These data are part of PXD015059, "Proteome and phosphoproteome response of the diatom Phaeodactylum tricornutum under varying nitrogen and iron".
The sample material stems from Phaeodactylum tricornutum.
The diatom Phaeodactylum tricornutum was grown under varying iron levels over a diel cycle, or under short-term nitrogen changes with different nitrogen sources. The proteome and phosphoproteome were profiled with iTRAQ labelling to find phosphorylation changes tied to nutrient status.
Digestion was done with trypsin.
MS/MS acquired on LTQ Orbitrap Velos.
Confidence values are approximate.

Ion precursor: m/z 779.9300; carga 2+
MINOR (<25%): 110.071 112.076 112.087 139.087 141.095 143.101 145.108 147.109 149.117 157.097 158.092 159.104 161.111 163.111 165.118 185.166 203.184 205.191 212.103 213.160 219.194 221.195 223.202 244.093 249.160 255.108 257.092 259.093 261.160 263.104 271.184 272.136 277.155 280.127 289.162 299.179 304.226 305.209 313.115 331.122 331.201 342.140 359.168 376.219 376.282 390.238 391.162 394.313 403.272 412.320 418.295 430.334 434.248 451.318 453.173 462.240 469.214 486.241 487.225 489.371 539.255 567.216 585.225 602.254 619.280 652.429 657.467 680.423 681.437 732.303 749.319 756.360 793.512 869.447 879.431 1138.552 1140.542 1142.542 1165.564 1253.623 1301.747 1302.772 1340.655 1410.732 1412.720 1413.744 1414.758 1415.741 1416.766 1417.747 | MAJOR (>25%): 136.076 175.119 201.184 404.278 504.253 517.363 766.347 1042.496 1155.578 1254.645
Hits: {"[+304.2054]-VLYIFDQSNR": "near certain"}
Modified residues: an iTRAQ 8-plex tag on the N-terminus
Formula: C64[13C]7H111N18[15N]O20
Monoisotopic mass: 1557.8458 Da
Error: -0.2 ppm
Explained intensity: 58%
Bond coverage: 8 of 9
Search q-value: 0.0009
Stretches of unproven order: Q7-S8
Explained peaks: 112.09 (imm. R-NH3); 136.08 (imm. Y); 158.09 (y(1)-NH3); 175.12 (y(1)); 244.09 (DQ internal); 249.16 (LY-CO internal); 261.16 (IF internal); 263.10 (FD internal); 272.14 (y(2)-NH3); 277.16 (LY internal); 289.16 (y(2)); 313.12 (DQS-H2O internal); 331.12 (DQS internal); 359.17 (y(3)-NH3); 376.28 (a(1)); 390.24 (LYI internal); 391.16 (FDQ internal); 404.28 (b(1)); 486.24 (y(4)-H2O); 487.23 (y(4)-NH3); 489.37 (a(2)); 504.25 (y(4)); 517.36 (b(2)); 602.25 (y(5)-NH3); 619.28 (y(5)); 652.43 (a(3)); 680.42 (b(3)); 749.32 (y(6)-NH3); 766.35 (y(6)); 793.51 (b(4)); 879.43 (y(7)); 1042.50 (y(8)); 1138.55 (y(9)-NH3); 1155.58 (y(9))